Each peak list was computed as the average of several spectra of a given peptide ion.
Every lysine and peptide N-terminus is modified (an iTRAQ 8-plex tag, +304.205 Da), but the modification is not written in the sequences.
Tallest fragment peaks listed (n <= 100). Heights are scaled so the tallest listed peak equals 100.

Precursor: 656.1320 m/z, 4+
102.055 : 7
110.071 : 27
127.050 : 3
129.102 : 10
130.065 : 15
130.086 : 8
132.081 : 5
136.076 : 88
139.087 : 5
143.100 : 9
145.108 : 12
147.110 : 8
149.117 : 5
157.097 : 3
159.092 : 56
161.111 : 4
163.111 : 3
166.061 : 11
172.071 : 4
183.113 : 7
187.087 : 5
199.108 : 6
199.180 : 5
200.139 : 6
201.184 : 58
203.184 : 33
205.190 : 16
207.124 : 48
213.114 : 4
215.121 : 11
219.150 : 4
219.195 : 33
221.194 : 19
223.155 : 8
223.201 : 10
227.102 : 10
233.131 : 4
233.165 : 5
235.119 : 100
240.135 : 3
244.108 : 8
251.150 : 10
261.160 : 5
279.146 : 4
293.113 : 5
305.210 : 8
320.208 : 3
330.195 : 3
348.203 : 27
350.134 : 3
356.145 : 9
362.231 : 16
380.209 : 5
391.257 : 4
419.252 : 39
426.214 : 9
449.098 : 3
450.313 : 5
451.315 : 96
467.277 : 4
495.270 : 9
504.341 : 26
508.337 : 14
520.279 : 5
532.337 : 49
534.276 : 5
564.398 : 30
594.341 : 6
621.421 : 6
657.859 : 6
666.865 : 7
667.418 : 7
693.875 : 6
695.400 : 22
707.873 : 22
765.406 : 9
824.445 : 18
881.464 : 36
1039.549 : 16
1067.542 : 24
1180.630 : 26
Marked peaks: 102.055 imm. E; 110.071 imm. H; 129.102 internal-VG-28; 136.076 imm. Y; 157.097 internal-VG; 159.092 imm. W; 172.071 internal-GN; 207.124 internal-PH-28; 223.155 internal-HL-28; 233.165 internal-LF-28; 235.119 internal-PH; 244.108 internal-GW; 251.150 internal-HL; 261.160 internal-LF; 293.113 internal-YE; 305.210 whole tag; 348.203 internal-LPH; 350.134 internal-YEG; 362.231 b1; 391.257 a2; 419.252 b2; 451.315 y1; 495.270 internal-PHLF; 504.341 a3; 532.337 b3; 534.276 internal-WLPH; 564.398 y2; 594.341 internal-PHLFV; 695.400 b4; 707.873 b10^2; 824.445 b5; 881.464 b6; 1039.549 a7; 1067.542 b7; 1180.630 b8
Likeliest peptide: GGLYEGWLPHLFVGNLLK
Confidence in the match: very high
Modified residues: only the fixed ones
Elemental formula: C112[13C]14H193N29[15N]2O29
Calculated monoisotopic mass: 2620.4991 Da
Stretches of unproven order: P9-H10, L11-L16

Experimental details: The biological source of the sample is Arabidopsis thaliana. Precursors were fragmented using HCD.